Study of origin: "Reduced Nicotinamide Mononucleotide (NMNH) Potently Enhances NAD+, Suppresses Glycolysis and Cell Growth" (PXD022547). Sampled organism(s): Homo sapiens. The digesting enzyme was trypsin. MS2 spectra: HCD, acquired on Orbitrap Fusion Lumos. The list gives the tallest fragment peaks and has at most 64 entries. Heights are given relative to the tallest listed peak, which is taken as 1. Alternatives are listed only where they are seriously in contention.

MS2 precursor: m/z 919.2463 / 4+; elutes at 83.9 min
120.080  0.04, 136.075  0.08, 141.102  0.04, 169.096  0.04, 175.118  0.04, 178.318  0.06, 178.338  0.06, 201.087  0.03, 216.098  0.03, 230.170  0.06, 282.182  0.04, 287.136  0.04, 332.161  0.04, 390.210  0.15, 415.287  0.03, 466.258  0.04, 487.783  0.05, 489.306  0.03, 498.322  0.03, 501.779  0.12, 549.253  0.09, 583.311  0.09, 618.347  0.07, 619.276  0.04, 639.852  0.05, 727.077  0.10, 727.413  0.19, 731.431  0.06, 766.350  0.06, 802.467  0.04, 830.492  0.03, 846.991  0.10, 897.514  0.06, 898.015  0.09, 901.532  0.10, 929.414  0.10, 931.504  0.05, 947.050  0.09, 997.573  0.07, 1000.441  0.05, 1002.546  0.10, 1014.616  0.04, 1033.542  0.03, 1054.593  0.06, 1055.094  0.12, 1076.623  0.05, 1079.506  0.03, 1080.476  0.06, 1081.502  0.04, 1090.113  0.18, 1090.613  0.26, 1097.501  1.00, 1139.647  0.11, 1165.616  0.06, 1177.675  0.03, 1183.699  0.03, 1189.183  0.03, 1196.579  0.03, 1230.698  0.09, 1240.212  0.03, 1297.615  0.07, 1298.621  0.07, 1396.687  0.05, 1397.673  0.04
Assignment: MK[+229.1629]EIAEAYLGK[+229.1629]TVTNAVVTVPAYFNDSQR (very high)
Mods: a TMT 6/10/11-plex tag on K2 and a TMT 6/10/11-plex tag on K11
Chemical formula: C159[13C]8H267N39[15N]2O49S
Share of listed intensity explained: 87%
Bond coverage: 24 of 28
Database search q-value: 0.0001
Neutral mass: 3672.956 Da
Residues whose order the peaks leave open: M1-K2, G10-K11, N25-D26, S27-Q28
Marked peaks: 175.118 = y(1)+ +R; 390.210 = y(3)+ +SQ; 619.276 = y(5)+ +ND; 766.350 = y(6)+ +F; 929.414 = y(7)+ +Y; 1000.441 = y(8)+ +A; 1097.501 = y(9)+ +P; 549.253 = y(9)++; 1196.579 = y(10)+ +V; 1297.615 = y(11)+ +T; 1396.687 = y(12)+ +V; 489.306 = b(2)+ +MK[+229.1629]; 618.347 = b(3)+ +E; 731.431 = b(4)+ +I; 802.467 = b(5)+ +A; 931.504 = b(6)+ +E; 466.258 = b(6)++; 1002.546 = b(7)+ +A; 501.779 = b(7)++; 1165.616 = b(8)+ +Y; 583.311 = b(8)++; 639.852 = b(9)++ +L; 846.991 = b(11)++ +GK[+229.1629]; 897.514 = b(12)++ +T; 947.050 = b(13)++ +V; 997.573 = b(14)++ +T; 1054.593 = b(15)++ +N; 1090.113 = b(16)++ +A; 727.077 = b(16)+++; 1139.647 = b(17)++ +V; 1189.183 = b(18)++ +V; 1080.476 = y(9)-NH3+; 1230.698 = b(19)-H2O++; 141.102 = internal-PA-CO; 169.096 = internal-PA; 201.087 = internal-AE; 216.098 = internal-TN; 287.136 = internal-TNA; 332.161 = internal-PAY; 415.287 = internal-GK[+229.1629]; 120.080 = imm(F); 136.075 = imm(Y); 230.170 = cleaved tag; 727.413 = b(16)+++ M+1; 898.015 = b(12)++ M+1; 1055.094 = b(15)++ M+1; 1090.613 = b(16)++ M+1; 1298.621 = y(11)+ M+1